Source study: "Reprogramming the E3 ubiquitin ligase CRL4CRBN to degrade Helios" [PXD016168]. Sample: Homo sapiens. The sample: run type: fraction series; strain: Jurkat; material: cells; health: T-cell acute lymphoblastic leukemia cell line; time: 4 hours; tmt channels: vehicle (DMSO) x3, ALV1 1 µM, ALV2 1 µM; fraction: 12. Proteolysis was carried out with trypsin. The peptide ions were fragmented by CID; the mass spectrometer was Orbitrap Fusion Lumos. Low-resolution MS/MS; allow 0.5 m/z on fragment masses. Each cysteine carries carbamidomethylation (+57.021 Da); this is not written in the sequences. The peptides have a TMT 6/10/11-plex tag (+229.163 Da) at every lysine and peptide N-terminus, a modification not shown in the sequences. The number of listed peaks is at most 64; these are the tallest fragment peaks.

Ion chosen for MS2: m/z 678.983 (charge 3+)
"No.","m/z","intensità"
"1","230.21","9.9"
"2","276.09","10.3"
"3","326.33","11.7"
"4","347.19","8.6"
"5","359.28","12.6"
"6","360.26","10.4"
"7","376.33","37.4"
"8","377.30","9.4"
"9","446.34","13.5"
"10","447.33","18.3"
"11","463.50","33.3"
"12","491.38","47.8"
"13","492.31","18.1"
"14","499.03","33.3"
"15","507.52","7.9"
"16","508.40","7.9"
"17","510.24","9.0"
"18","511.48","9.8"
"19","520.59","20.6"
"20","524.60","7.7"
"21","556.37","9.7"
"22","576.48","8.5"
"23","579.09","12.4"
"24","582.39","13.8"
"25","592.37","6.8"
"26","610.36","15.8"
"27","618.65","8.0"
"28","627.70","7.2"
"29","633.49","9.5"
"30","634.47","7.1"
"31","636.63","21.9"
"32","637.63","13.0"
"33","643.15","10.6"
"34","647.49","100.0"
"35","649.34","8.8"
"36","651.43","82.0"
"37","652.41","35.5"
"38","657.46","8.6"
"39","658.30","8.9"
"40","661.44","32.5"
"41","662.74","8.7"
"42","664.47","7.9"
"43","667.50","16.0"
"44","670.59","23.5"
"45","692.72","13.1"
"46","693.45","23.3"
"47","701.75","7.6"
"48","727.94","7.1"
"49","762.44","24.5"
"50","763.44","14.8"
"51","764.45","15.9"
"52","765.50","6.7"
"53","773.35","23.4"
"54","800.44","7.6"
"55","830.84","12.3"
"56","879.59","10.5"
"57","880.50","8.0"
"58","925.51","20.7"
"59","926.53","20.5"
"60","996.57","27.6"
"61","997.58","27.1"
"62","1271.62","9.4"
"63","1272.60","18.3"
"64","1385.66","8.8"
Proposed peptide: TENGMYACDLCDK
Chance of being right: 99%
Mods: only the fixed ones | Molecular formula: C78[13C]8H137N19[15N]2O29S3 | Calculated monoisotopic mass: 2033.9262 Da | Backbone bonds with an ion: 8 of 12 | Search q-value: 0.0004 | Protein: Zinc finger E-box-binding homeobox 1 (ZEB1, P37275) | Location: 899-911 | Observed mass: 2033.927 Da | Order not fixed by the main ion series: T1-M5
Fragment annotation: {"376.33": "y1 +K", "491.38": "y2 +D", "651.43": "y3 +C", "326.33": "y3 2+", "764.45": "y4 +L", "879.59": "y5 +D", "520.59": "y6 2+ +C", "762.44": "b5", "925.51": "b6 +Y", "463.50": "b6 2+", "996.57": "b7 +A", "499.03": "b7 2+", "579.09": "b8 2+ +C", "1271.62": "b9 +D", "636.63": "b9 2+", "359.28": "y1-NH3", "511.48": "y6-H2O 2+", "377.30": "y1 13C", "492.31": "y2 13C", "652.41": "y3 13C", "763.44": "b5 13C", "765.50": "y4 13C"}